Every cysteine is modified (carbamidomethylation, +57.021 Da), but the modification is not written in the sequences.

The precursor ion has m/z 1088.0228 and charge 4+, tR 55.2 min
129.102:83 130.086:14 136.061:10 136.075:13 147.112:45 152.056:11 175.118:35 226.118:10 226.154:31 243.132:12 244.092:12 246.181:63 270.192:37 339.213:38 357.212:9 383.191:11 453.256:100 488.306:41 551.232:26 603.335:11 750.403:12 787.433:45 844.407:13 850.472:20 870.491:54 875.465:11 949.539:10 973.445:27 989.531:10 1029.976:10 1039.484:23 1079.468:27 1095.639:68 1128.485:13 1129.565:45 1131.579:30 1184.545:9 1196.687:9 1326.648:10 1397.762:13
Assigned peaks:
129.102: y1-H2O
130.086: y1-NH3
136.075: imm(Y)
147.112: y1
226.154: int(PK)
243.132: int(LE)
244.092: int(EN)
246.181: y2
270.192: b2
339.213: b3-H3PO4
357.212: y3-H2O
383.191: int(PAVD)
453.256: b4-H3PO4
488.306: y4
551.232: b4
603.335: y5
844.407: b7
870.491: y8
875.465: b8-H3PO4
973.445: b8
1079.468: b19-H3PO4++
1095.639: y10
1196.687: y11
1326.648: b12-H3PO4
1397.762: y13
Suggested sequence: RLS(ph)NPPVENSSYKNDDDEDVIILEENSTPKPAVDLEVK [90%]
Modifications: phosphorylation on S3
Chemical formula: C183H295N48O72P
Backbone bonds with an ion: 12 of 37
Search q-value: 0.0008
Protein match: MORC family CW-type zinc finger protein 3 (Morc3, F7BJB9)
Residues: 561-598
Species: Mus musculus

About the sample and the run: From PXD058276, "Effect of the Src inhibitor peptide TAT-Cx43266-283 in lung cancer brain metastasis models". Sample from Mus musculus. The study tests whether the Src inhibitor peptide TAT-Cx43266-283 acts against lung cancer brain metastasis, using cancer stem cells from the murine LLC lung cancer line in vitro and as intracranial implants in immunocompetent mice. Phosphoproteomics of cells or brain tumour tissue was used to find signalling pathways changed by the peptide. The peptides come from proteins digested with trypsin. The measurements were made on Q Exactive.